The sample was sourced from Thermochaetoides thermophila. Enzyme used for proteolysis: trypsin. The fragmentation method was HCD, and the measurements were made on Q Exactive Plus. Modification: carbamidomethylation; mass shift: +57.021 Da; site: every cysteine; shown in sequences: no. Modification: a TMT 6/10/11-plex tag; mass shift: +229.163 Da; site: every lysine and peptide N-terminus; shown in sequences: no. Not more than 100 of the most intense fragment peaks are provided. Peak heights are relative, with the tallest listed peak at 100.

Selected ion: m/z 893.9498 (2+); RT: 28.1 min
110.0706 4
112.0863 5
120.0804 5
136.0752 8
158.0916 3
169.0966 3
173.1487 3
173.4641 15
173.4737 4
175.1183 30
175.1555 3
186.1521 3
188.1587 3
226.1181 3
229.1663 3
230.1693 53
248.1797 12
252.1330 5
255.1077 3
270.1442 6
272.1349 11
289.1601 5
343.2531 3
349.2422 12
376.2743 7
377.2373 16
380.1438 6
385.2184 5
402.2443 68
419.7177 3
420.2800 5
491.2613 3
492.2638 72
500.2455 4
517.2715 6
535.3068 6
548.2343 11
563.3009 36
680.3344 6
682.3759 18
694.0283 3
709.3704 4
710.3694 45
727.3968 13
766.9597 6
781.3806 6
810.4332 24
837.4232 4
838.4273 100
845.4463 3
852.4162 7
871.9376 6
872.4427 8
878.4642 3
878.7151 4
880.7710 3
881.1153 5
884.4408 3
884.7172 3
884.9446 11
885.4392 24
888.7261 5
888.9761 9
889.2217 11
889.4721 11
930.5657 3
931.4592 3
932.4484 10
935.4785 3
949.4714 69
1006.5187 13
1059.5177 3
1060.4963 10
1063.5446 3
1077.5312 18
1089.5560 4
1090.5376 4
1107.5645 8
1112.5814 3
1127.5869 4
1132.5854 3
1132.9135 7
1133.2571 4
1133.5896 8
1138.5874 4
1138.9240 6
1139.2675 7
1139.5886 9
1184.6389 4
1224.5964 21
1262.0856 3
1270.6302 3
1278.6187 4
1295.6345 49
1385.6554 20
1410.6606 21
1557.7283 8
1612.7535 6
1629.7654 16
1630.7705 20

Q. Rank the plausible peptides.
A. FN(+0.98)AFQPATYDLNR
Posterior probability: 0.99

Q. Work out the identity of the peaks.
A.
y1: 175.1183
y2: 289.1601
y3: 402.2443
y4: 517.2715
y5: 680.3344
y6: 781.3806
y7: 852.4162
y8: 949.4714
y9: 1077.5312
y10: 1224.5964
y11: 1295.6345
y12: 1410.6606
b1: 377.2373
b2: 492.2638
b3: 563.3009
b4: 710.3694
b5: 838.4273
b6: 935.4785
b7: 1006.5187
b8: 1107.5645
b9: 1270.6302
b10: 1385.6554
y1-NH3: 158.0916
y2-NH3: 272.1349
y3-NH3: 385.2184
y4-NH3: 500.2455
y8-H2O: 931.4592
y8-NH3: 932.4484
y9-H2O: 1059.5177
y9-NH3: 1060.4963
y11-NH3: 1278.6187
b8-H2O: 1089.5560
b8-NH3: 1090.5376
a1: 349.2422
a3: 535.3068
a4: 682.3759
a5: 810.4332
parent-H2O++: 884.9446
parent-NH3++: 885.4392
internal PA: 169.0966
internal QP: 226.1181
internal PAT-H2O: 252.1330
internal PAT: 270.1442
internal TYD: 380.1438
internal PATYD: 548.2343
immonium R-NH3: 112.0863
immonium F: 120.0804
immonium Y: 136.0752
tag ion: 230.1693

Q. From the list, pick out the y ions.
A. y1, y2, y3, y4, y5, y6, y7, y8, y9, y10, y11 and y12.

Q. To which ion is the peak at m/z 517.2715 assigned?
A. That's y4 at m/z 517.2715, in other words the last 4 residues (DLNR), charge 1+.